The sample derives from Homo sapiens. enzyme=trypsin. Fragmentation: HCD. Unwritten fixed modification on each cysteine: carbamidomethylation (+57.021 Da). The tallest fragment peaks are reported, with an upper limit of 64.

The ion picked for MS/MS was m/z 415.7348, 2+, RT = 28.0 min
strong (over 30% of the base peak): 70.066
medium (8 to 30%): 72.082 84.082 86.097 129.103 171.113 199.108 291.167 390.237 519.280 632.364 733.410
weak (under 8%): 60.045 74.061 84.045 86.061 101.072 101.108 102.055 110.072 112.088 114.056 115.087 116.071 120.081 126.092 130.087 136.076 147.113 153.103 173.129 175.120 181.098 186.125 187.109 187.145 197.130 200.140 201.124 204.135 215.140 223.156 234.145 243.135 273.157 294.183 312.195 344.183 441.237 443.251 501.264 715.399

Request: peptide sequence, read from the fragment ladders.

Taking the precursor at m/z 415.7348 with its charge of 2+, we get a neutral mass of 829.455 Da.

Starting from water plus a proton (19.018), the y series reads from the C-terminus:
y1 147.113: +128.095 = K
y2 204.135: +57.022 = G
y3 291.167: +87.032 = S
y4 390.237: +99.070 = V
y5 519.280: +129.043 = E
y6 632.364: +113.084 = L/I
y7 733.410: +101.046 = T
Delta (MH+ - last y): 97.05 = P

In the b series, reading runs from the N-terminus and begins at a proton (1.007):
b2 199.108: +198.101 = a gap (could be P + T, in either order)
b3 312.195: +113.087 = L/I
b4 441.237: +129.042 = E

Match = PTIEVSGK, mass (calc.) = 829.455 Da. These steps cannot tell L from I.

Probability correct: 99%
Fragment annotation: 70.066 [imm. P], 171.113 [a2], 86.097 [imm. L/I], 291.167 [y3], 199.108 [b2], 84.082 [imm. K-NH3], 129.103 [y1-H2O], 733.410 [y7], 632.364 [y6], 390.237 [y4], 72.082 [imm. V], 519.280 [y5], 147.113 [y1], 181.098 [b2-H2O], 204.135 [y2], 130.087 [y1-NH3], 243.135 [int(IE)], 344.183 [int(TIE)], 215.140 [int(TI)], 187.145 [int(TI-CO)], 501.264 [y5-H2O], 441.237 [b4], 186.125 [y2-H2O], 294.183 [b3-H2O], 84.045 [imm. E-H2O], 273.157 [y3-H2O], 102.055 [imm. E], 74.061 [imm. T], 715.399 [y7-H2O], 197.130 [int(TI-H2O)], 443.251 [int(TIEV)], 101.108 [imm. K], 312.195 [b3], 60.045 [imm. S], 187.109 [y2-NH3]